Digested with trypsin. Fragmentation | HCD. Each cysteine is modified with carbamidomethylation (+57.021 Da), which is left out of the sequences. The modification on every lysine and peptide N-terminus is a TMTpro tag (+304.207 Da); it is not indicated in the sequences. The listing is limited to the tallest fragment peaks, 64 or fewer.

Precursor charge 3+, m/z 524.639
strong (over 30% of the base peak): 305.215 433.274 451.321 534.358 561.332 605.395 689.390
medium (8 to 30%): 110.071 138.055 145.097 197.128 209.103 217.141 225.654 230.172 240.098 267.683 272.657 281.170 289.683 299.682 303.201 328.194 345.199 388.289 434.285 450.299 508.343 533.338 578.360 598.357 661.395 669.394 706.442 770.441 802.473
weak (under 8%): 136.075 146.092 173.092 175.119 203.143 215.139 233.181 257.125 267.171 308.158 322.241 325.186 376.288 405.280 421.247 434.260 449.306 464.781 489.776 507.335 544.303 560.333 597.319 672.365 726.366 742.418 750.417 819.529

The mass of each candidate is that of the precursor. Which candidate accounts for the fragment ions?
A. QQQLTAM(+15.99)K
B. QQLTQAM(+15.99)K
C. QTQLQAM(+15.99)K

The answer is A.

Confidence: 99%
Interpreted peaks: y1 451.321 | y2 598.357 | y2++ 299.682 | y3 669.394 | y4 770.441 | b1 433.274 | b2 561.332 | b3 689.390 | b4 802.473 | y2-CH4SO 534.358 | y2-CH4SO++ 267.683 | y3-CH4SO 605.395 | y4-CH4SO 706.442 | y5-CH4SO 819.529 | b2-NH3 544.303 | b3-NH3 672.365 | a1 405.280 | a2 533.338 | a3 661.395 | internal-TA-CO 145.097 | internal-TA 173.092 | internal-LT-H2O 197.128 | internal-LT 215.139 | internal-QQ 257.125 | whole tag 305.215